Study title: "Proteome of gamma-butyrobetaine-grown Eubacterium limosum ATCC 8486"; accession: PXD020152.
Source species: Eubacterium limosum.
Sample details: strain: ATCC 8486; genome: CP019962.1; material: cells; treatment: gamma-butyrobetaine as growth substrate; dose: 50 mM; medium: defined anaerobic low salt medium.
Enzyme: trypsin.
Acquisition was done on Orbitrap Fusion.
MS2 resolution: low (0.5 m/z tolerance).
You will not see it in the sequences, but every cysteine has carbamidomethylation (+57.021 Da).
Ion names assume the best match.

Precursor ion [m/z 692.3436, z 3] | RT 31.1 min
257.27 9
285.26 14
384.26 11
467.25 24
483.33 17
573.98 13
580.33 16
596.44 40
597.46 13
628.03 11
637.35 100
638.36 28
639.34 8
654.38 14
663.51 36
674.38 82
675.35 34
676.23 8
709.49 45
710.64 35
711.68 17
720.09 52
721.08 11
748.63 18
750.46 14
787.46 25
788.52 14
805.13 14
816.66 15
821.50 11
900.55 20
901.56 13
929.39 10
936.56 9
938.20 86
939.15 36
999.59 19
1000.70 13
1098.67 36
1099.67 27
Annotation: 467.25 -> y3, 580.33 -> y4, 637.35 -> y5, 750.46 -> y6, 821.50 -> y7, 936.56 -> y8, 573.98 -> y10^2, 816.66 -> y14^2, 938.20 -> y16^2, 929.39 -> b8, 628.03 -> b11^2, 663.51 -> b12^2, 720.09 -> b13^2, 748.63 -> b14^2, 805.13 -> b15^2, 654.38 -> b6-H2O or b12-H2O^2
Peptide candidates:
1) TVNEDLKEPLDALGICCK, probability 99%
Calculated monoisotopic mass: 2074.0075 Da; Protein match: Uncharacterized protein (B2M23_18505, A0AAC9QYF8); Residues: 40-57; Species: Eubacterium limosum; Residues the ladder does not order: T1-V2, N3-E4, D5-E8, P9-L10, C16-K18